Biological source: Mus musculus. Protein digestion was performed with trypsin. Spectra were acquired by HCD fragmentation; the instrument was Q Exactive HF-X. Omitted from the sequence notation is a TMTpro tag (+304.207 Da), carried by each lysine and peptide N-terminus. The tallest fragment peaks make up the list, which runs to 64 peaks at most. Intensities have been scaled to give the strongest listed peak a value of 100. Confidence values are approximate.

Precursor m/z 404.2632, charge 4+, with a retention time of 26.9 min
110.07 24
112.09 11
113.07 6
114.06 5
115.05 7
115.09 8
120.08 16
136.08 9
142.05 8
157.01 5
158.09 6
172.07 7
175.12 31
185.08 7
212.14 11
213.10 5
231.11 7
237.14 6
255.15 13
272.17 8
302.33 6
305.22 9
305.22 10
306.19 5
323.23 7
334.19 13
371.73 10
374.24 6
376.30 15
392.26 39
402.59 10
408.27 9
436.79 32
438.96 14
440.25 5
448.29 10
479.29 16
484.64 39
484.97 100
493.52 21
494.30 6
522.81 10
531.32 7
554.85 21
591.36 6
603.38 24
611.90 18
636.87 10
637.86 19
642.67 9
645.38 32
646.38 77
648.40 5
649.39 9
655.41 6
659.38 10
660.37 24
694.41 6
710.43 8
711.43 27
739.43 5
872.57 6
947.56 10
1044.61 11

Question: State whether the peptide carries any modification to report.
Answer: None to report.

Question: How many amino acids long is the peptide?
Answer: 9 amino acid residues.

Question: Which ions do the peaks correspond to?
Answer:
175.12 y1 +R
272.17 y2 +P
872.57 y5 +PAK
436.79 y5(2+)
611.90 y8(2+) +PPR
408.27 y8(3+)
392.26 b1 +S
371.73 b4(2+) +PPR
448.29 b7(3+) +PAK
158.09 y1-17
255.15 y2-17
554.85 y7-17(2+)
603.38 y8-17(2+)
112.09 imm R-17
305.22 cleaved tag

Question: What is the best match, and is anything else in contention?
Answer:
#1 SPPRPAKPR 0.95